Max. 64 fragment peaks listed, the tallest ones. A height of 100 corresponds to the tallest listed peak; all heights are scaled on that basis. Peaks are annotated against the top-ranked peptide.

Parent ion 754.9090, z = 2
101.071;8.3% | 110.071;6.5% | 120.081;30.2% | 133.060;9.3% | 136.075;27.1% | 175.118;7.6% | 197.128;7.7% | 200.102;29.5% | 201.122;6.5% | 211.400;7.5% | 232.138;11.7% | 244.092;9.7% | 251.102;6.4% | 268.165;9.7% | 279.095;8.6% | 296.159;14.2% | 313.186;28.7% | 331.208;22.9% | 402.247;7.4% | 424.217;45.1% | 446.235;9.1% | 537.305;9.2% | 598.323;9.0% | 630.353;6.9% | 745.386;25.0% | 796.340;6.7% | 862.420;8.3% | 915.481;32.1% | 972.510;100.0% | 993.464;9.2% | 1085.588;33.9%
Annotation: y1 +R at 175.118; y2 +G at 232.138; y3 +V at 331.208; y4 +D at 446.235; y6 +AL at 630.353; y7 +D at 745.386; y9 +GL at 915.481; y10 +G at 972.510; y11 +L at 1085.588; b3 +(pyro)-QLA at 296.159; b4 +Q at 424.217; b5 +L at 537.305; y12-H2O++ at 598.323; b9-NH3 at 862.420; a2 at 197.128; a3 at 268.165; int AQ at 200.102; int LAQ at 313.186; immonium Q at 101.071
ID: (pyro)-QLAQLGGLDALDVGR (0.99)
Monoisotopic mass: 1507.7995 Da
Error: +2.6 ppm
Backbone bonds with an ion: 10 of 14
Protein match: ADP-ribosylhydrolase ARH1 (ADPRH, P54922)
Neutral mass: 1507.803 Da
Order not shown by the fragments: Q1-A3, G7-L8, A10-L11

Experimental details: Organism(s): Homo sapiens. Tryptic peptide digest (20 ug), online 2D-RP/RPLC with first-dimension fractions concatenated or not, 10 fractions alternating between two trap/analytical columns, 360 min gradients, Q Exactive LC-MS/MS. Sample details: fraction: 10. Cleaved with trypsin. Fragmentation | HCD.